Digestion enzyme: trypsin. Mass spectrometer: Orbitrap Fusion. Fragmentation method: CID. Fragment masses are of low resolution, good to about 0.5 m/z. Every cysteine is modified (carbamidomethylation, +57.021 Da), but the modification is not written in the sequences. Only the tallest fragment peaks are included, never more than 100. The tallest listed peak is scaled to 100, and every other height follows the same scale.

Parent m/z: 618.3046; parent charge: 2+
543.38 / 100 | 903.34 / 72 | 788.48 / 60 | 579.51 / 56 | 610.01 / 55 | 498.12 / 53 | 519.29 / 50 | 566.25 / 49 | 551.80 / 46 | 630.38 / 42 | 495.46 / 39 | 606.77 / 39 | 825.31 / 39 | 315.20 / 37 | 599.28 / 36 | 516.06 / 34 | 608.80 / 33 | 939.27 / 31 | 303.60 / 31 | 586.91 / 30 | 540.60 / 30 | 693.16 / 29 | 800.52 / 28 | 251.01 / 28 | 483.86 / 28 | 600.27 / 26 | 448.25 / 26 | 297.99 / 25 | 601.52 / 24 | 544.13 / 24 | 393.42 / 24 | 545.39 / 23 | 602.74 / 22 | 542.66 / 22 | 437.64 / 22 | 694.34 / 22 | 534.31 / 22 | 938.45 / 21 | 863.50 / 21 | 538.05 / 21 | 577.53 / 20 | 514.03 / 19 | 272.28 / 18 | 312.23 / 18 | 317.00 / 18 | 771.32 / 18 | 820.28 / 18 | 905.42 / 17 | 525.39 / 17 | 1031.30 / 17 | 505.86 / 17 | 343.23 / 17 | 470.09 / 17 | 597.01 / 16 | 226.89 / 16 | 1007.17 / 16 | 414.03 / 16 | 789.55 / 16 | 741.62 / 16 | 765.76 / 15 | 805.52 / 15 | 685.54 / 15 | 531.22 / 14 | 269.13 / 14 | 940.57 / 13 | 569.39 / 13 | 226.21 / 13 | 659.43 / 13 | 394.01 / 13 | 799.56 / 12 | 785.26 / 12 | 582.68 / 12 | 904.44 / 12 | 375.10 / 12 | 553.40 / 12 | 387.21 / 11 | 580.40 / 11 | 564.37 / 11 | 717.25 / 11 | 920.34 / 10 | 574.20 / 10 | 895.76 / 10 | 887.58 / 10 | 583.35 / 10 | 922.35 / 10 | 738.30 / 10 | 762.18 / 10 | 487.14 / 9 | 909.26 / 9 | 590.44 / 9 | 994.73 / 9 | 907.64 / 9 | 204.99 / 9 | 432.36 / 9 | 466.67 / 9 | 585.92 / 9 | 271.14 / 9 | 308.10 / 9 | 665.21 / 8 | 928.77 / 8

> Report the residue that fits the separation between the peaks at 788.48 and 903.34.
The difference is 114.86, which corresponds to aspartate (D), residue mass 115.03.

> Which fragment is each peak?
448.25: y4
519.29: y5 +A
303.60: y6++ +S
315.20: b3 +RGT
543.38: b5 +LD
630.38: b6 +S
788.48: b8 +SA
903.34: b9 +D
551.80: b11++ +KA
525.39: b5-H2O
608.80: precursor-H2O++
789.55: b8 iso1

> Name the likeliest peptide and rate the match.
1. RGTLDSSADKAD - 0.99